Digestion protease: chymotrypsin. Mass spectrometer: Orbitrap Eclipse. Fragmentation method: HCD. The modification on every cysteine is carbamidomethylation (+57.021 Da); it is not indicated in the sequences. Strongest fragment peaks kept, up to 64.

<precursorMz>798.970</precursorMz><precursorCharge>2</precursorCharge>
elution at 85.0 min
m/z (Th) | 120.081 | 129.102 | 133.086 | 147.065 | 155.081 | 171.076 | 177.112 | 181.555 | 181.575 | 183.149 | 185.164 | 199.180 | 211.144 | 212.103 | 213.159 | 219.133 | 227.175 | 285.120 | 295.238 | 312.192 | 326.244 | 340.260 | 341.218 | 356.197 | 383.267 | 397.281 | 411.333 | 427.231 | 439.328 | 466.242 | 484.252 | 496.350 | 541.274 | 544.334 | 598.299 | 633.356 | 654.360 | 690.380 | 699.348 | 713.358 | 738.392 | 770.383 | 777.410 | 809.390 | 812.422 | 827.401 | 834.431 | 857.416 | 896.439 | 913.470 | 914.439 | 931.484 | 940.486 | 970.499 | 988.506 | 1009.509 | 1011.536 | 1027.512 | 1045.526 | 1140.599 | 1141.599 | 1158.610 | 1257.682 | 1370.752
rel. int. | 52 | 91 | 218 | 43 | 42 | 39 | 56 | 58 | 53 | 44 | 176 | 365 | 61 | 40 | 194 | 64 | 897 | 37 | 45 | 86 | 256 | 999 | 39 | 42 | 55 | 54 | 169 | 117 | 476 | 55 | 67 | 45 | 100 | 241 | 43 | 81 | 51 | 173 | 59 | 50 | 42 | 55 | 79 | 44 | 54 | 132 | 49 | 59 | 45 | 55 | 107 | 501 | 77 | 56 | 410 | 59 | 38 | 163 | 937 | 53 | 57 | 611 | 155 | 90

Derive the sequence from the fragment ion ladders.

Precursor record: m/z 798.970 | charge 2+ | neutral mass 1595.925 Da.

We read the y series from the C-terminus, starting from water plus a proton (19.018):
y2 219.133: +200.115 = a gap, perhaps L/I + S, or T + V
y 633.356: +414.223 = a gap, not read here
y 690.380: +57.024 = G
y 777.410: +87.030 = S
y 834.431: +57.021 = G
y 931.484: +97.053 = P
y 988.506: +57.022 = G
y 1045.526: +57.020 = G
y 1158.610: +113.084 = L/I
y 1257.682: +99.072 = V
y 1370.752: +113.070 = L/I
Last y ion to MH+: 226.18 = maybe L/I + L/I

b ladder from the N-terminus, baseline proton = 1.007:
b2 227.175: +226.168 = maybe L/I + L/I
b3 340.260: +113.085 = L/I
b4 439.328: +99.068 = V

These steps get as far as [226.168]LVLGGPGSG[414.223][200.115], leaving the gaps open. I and L are not distinguished.

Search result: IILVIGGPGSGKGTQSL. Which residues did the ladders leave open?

II weighs 226.168, for the gap of 226.168.
KGTQ weighs 414.223, for the gap of 414.223.
SL weighs 200.116, for the gap of 200.115.
Calculated mass 1595.925 Da; observed 1595.925 Da.

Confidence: high
Ions assigned: 340.26 (b(3)+) | 1045.53 (y(12)+) | 227.18 (b(2)+) | 1158.61 (y(13)+) | 931.48 (y(10)+) | 439.33 (b(4)+) | 988.51 (y(11)+) | 199.18 (a(2)+) | 326.24 (internal ILV) | 213.16 (internal LV) | 185.16 (internal LV-CO) | 690.38 (y(7)+) | 411.33 (a(4)+) | 1027.51 (y(12)-H2O+) | 1257.68 (y(14)+) | 427.23 (internal PGSGK) | 1370.75 (y(15)+) | 633.36 (y(6)+) | 777.41 (y(8)+) | 484.25 (internal PGSGKG) | 219.13 (y(2)+) | 1141.60 (y(13)-H2O+ isotope) | 970.50 (y(11)-H2O+) | 383.27 (internal LVIG) | 466.24 (y(10)++) | 913.47 (y(10)-H2O+) | 1140.60 (y(13)-H2O+) | 834.43 (y(9)+) | 155.08 (internal GP) | 212.10 (internal GGP)